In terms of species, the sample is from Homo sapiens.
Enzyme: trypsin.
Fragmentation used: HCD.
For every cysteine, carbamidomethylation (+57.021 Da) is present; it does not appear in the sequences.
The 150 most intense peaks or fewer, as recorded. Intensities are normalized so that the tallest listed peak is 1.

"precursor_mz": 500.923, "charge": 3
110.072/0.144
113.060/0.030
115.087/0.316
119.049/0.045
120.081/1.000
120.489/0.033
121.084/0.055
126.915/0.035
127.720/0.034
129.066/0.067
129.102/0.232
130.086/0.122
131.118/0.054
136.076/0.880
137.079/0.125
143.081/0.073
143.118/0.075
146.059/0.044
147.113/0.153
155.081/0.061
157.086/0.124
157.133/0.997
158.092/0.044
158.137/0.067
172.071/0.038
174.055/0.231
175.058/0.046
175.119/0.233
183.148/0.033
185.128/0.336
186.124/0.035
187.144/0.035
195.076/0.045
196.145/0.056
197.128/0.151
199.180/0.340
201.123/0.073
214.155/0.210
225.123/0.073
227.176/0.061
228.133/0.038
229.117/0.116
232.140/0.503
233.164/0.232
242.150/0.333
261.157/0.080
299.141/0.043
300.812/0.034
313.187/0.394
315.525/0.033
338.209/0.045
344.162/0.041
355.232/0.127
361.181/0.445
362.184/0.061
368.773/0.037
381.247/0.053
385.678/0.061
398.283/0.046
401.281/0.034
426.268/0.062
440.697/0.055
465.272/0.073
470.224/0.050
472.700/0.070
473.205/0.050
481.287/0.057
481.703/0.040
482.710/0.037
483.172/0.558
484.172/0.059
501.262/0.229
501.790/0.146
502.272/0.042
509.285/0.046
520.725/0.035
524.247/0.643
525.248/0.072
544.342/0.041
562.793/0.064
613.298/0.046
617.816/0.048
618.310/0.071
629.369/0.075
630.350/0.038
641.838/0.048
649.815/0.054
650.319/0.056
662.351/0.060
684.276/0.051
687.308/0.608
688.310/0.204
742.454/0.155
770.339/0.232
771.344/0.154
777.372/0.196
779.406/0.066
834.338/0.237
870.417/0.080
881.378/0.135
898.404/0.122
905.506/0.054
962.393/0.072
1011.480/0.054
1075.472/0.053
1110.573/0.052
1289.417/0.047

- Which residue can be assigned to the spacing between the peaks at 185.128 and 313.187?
  The gap equals 128.059 and corresponds to glutamine (Q), which has a residue mass of 128.059.

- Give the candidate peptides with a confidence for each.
  ALQLLQM[+15.9949]YYEGR
Reliability: confident, 99%

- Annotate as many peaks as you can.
  157.13 [a(2)], 136.08 [imm(Y)], 524.25 [y(4)], 687.31 [y(5)], 232.14 [y(2)], 361.18 [y(3)], 313.19 [b(3)], 199.18 [internal LL-CO], 185.13 [b(2)], 242.15 [internal LQ], 834.34 [y(6)], 175.12 [y(1)], 770.34 [y(6)-CH4SO], 214.16 [internal LQ-CO], 688.31 [y(5) isotope], 771.34 [y(6)-CH4SO isotope], 355.23 [internal LQL], 137.08 [imm(Y) isotope], 898.40 [y(7)-CH4SO], 525.25 [y(4) isotope], 962.39 [y(7)], 472.70 [y(7)-H2O^2], 158.14 [a(2) isotope], 426.27 [b(4)], 362.18 [y(3) isotope], 227.18 [internal LL], 650.32 [y(10)-H2O^2 isotope], 649.82 [y(10)-H2O^2], 1011.48 [y(8)-CH4SO], 1075.47 [y(8)], 473.21 [y(7)-H2O^2 isotope], 158.09 [y(1)-NH3], 502.27 [internal LLQM[+15.9949]], 344.16 [y(5)^2], 481.70 [y(7)^2]

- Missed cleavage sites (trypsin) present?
  None present.